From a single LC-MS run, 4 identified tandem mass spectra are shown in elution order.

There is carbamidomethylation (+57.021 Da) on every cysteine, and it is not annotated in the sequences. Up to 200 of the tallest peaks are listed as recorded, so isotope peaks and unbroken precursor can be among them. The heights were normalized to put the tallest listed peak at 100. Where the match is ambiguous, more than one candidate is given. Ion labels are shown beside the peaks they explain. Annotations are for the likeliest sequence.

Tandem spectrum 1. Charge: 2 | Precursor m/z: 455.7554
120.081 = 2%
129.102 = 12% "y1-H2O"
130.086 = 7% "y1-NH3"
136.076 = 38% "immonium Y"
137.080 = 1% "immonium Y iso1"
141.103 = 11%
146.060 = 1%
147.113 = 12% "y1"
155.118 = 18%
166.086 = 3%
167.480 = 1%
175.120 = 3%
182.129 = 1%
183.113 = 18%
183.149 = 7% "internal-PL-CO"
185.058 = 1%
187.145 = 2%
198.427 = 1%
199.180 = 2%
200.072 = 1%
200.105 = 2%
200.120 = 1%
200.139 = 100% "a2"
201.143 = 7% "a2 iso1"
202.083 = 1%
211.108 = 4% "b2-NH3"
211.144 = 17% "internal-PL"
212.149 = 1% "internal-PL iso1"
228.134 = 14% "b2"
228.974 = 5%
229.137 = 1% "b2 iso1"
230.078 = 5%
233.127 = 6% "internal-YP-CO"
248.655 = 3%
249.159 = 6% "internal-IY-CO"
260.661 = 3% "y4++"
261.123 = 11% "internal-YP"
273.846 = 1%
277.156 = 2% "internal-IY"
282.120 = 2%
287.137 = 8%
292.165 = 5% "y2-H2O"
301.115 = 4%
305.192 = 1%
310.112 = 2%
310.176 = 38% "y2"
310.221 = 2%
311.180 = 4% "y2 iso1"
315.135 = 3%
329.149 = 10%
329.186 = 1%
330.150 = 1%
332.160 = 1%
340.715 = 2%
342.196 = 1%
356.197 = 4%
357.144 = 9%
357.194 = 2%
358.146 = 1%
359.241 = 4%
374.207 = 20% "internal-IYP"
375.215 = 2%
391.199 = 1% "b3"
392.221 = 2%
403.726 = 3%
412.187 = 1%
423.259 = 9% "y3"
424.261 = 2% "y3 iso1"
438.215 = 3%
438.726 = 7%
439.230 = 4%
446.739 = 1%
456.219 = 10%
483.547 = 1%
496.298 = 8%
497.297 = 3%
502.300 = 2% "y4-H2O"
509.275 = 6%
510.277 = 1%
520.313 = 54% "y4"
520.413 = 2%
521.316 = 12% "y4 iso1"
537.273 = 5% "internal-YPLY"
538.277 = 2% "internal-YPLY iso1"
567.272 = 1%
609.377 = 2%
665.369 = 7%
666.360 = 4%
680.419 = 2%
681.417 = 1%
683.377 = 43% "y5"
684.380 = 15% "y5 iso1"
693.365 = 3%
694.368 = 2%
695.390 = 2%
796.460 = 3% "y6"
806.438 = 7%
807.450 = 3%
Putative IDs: {"NIYPLYK": "99%"}
Calculated monoisotopic mass: 909.4960 Da
Matched intensity: 66%
Measured neutral mass: 909.496 Da

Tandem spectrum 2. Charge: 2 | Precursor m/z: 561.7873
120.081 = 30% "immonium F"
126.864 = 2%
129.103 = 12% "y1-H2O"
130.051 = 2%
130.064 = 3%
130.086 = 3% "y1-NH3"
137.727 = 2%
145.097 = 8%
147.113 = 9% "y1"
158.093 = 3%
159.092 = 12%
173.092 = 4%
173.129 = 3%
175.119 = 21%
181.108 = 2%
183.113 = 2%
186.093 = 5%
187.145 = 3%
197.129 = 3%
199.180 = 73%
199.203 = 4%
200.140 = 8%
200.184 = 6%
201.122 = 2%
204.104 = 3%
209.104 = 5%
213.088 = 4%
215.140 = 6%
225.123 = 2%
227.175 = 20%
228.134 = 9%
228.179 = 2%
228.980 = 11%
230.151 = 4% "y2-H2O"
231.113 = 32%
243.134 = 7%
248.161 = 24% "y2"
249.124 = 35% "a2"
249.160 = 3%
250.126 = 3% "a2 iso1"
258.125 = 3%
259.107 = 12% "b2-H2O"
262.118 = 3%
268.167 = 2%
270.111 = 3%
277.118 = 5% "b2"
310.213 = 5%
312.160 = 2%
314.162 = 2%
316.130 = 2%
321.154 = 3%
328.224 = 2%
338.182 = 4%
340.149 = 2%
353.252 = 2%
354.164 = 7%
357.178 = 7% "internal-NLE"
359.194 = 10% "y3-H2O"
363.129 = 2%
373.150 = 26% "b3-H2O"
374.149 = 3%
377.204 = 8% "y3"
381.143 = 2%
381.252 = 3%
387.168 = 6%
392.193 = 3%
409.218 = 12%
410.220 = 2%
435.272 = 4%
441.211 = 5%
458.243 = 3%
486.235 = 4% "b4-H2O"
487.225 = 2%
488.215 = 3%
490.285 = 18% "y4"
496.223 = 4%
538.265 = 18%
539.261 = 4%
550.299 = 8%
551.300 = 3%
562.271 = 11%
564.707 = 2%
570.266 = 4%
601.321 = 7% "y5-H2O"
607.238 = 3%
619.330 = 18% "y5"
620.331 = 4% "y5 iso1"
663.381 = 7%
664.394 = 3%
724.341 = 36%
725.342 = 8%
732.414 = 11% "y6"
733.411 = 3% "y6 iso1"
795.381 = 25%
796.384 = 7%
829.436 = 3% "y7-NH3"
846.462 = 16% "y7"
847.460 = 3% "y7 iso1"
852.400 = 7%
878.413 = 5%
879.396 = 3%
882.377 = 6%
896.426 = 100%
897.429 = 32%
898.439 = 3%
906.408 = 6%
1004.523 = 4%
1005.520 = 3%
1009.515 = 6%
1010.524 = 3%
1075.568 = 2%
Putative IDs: {"EFNLELETK": "99%"}
Calculated monoisotopic mass: 1121.5605 Da
Matched intensity: 28%
Measured neutral mass: 1121.560 Da

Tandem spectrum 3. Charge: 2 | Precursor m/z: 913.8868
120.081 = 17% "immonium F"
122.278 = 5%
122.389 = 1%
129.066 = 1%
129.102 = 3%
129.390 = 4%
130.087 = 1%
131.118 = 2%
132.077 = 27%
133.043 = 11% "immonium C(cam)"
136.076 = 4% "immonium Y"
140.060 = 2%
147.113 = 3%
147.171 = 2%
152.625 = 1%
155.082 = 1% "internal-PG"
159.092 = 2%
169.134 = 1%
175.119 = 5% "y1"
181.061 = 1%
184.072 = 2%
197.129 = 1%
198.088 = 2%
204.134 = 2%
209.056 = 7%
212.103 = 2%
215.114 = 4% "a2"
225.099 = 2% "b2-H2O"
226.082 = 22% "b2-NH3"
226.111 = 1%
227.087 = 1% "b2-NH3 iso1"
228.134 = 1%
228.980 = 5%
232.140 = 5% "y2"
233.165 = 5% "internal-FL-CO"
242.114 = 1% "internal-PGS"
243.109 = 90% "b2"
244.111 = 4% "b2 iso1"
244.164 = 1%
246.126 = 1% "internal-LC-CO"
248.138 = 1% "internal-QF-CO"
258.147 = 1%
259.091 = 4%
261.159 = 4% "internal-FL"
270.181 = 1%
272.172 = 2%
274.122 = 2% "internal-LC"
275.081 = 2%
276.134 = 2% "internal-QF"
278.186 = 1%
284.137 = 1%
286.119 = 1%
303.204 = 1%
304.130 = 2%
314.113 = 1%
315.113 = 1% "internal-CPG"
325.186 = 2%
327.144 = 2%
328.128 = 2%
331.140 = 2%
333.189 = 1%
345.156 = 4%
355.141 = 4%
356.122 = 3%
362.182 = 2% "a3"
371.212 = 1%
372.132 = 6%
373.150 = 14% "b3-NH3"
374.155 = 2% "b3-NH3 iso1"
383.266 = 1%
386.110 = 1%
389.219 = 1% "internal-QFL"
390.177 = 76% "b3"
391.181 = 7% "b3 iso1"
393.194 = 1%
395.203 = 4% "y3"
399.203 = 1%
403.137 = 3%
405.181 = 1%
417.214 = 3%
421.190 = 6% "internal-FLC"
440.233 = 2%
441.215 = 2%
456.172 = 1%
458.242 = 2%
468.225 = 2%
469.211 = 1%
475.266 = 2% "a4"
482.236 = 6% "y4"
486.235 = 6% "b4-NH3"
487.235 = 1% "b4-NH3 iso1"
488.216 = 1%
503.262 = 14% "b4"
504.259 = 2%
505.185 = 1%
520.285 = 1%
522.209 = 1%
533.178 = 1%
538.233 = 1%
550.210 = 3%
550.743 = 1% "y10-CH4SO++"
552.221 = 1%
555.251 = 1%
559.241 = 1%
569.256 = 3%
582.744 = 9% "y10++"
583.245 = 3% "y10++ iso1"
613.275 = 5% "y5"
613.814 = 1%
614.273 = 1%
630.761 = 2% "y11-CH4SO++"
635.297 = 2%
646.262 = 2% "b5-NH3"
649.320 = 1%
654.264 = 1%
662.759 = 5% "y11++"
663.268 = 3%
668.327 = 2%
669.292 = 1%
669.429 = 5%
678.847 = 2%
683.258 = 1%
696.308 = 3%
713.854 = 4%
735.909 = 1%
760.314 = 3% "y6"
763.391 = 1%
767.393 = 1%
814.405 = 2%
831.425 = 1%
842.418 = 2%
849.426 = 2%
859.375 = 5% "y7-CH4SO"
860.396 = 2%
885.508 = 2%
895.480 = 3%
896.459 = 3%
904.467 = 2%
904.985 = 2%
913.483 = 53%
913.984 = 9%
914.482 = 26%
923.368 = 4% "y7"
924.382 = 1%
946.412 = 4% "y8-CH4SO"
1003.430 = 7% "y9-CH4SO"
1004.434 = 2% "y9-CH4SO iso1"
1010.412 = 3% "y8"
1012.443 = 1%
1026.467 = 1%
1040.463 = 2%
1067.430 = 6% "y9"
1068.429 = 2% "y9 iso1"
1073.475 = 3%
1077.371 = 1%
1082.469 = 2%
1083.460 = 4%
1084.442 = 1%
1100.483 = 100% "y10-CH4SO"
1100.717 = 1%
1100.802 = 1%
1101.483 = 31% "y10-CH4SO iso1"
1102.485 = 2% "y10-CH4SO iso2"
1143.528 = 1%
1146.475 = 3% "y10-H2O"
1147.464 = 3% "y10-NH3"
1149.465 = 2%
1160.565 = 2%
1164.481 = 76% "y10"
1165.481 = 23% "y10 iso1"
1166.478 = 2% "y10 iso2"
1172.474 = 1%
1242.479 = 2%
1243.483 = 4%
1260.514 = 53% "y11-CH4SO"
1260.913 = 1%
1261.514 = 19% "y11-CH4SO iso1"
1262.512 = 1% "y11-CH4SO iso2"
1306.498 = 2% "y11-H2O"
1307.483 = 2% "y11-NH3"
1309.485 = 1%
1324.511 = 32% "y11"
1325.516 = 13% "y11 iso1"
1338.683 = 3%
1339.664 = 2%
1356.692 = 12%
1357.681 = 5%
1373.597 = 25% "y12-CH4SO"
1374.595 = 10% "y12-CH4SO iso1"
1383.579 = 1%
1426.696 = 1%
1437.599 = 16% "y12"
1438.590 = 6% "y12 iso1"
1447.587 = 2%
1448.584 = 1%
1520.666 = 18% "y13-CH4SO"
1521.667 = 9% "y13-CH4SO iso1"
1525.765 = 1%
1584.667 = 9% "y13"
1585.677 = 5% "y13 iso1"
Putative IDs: {"NQFLCPGSYM[Oxidation]MSYGR": "98%"}
Calculated monoisotopic mass: 1825.7586 Da
Matched intensity: 70%
Measured neutral mass: 1825.759 Da

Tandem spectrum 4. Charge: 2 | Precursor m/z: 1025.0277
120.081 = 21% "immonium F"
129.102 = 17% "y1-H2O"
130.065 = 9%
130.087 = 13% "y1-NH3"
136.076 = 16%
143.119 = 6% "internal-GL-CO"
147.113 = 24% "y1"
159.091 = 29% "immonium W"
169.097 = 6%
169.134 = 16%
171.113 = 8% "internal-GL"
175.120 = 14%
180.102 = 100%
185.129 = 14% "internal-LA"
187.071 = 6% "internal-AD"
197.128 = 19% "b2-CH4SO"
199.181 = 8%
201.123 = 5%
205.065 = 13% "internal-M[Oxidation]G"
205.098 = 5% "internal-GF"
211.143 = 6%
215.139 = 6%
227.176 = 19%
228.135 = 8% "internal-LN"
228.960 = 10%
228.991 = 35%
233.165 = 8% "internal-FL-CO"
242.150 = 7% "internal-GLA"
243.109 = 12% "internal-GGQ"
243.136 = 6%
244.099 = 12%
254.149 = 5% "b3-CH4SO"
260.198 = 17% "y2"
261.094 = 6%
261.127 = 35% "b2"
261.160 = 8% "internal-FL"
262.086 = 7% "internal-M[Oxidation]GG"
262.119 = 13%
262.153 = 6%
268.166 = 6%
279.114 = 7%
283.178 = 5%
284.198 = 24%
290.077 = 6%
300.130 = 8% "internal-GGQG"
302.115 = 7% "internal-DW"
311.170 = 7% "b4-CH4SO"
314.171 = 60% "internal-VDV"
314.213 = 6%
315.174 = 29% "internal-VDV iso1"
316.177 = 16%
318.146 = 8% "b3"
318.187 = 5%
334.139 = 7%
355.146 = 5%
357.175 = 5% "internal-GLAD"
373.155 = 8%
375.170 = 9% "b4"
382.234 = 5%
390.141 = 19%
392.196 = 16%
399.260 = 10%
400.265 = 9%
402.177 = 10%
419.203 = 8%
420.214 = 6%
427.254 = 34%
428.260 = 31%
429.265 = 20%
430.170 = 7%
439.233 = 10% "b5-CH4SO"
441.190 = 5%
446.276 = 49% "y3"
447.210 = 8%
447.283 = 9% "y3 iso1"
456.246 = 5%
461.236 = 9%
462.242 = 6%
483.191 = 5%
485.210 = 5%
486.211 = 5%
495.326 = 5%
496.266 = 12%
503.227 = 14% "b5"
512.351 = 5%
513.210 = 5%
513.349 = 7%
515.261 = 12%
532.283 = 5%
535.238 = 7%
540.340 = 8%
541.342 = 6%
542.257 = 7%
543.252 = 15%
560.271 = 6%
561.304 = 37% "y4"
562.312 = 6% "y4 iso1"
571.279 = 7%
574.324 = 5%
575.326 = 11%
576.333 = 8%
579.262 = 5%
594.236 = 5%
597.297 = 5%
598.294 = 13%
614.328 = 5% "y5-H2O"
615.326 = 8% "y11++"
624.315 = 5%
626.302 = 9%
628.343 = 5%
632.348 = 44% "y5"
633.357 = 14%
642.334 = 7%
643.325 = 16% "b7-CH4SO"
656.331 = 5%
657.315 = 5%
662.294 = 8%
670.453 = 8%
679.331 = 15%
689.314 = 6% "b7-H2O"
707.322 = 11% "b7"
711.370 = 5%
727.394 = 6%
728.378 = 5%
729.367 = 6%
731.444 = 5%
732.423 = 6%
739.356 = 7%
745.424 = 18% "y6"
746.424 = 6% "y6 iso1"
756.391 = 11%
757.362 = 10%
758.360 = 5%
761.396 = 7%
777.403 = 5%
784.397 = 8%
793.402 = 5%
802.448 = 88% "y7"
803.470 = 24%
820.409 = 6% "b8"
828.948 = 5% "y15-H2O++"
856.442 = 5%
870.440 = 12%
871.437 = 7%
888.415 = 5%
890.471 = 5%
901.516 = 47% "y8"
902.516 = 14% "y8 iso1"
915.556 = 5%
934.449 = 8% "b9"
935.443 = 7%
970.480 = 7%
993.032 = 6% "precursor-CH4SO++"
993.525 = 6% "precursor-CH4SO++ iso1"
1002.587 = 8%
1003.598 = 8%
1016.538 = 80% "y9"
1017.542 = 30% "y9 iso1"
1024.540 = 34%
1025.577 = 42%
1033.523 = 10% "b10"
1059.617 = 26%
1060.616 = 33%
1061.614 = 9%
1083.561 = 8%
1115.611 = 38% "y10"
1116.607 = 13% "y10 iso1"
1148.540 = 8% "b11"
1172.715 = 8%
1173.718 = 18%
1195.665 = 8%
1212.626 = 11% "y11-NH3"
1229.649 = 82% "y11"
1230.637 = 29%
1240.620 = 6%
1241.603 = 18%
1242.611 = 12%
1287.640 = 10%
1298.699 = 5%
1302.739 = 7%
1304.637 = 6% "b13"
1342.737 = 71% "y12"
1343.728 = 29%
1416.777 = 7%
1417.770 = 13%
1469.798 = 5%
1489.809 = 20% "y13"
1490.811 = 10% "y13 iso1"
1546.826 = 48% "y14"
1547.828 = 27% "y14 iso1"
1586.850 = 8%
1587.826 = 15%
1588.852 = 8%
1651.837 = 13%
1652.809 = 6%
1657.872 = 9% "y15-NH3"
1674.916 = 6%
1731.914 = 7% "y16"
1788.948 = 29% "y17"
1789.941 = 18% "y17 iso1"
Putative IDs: {"LM[Oxidation]GGQGFLNVDVGLADWLK": "99%"}
Calculated monoisotopic mass: 2048.0401 Da
Matched intensity: 49%
Measured neutral mass: 2048.041 Da

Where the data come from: The sample: organism: Metallosphaera javensis; material: whole cells; treatment: none (host monoculture). Proteins were proteolysed with trypsin. How were the spectra acquired? On Orbitrap Exploris 480, using HCD.